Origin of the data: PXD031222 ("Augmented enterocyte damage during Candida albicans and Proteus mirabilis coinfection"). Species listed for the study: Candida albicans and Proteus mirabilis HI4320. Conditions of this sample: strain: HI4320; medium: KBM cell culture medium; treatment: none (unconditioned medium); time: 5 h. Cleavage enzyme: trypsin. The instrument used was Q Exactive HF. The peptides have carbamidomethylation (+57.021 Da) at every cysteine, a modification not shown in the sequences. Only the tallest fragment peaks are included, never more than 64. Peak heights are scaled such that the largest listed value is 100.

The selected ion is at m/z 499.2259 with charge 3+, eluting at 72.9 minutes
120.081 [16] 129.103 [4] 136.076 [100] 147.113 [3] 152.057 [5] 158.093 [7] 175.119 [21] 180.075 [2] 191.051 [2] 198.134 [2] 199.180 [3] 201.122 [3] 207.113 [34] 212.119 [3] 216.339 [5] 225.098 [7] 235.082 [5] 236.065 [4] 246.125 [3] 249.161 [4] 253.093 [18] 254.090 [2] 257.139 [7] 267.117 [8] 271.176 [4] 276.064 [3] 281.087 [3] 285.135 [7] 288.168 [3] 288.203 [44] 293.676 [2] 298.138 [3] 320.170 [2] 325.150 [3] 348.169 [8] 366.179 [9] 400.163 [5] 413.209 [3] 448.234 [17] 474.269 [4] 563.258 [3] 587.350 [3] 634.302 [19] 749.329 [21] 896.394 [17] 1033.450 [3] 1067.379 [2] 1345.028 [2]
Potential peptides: {"AYLDHFDADCLR": 0.99}
Modifications: only the fixed ones
Formula: C65H94N18O21S
Monoisotopic mass: 1494.6562 Da
Protein: Methionine--tRNA ligase (metG, B4ESY6)
Location: 345-356
Annotation:
120.081  imm. F
136.076  imm. Y
158.093  y1-NH3
175.119  y1
207.113  a2
225.098  int. DH-CO
253.093  int. DH
257.139  int. HF-CO
271.176  y2-NH3
276.064  int. DC
285.135  int. HF
288.203  y2
366.179  int. LDH
400.163  int. DHF
448.234  y3
563.258  y4
634.302  y5
749.329  y6
896.394  y7
1033.450  y8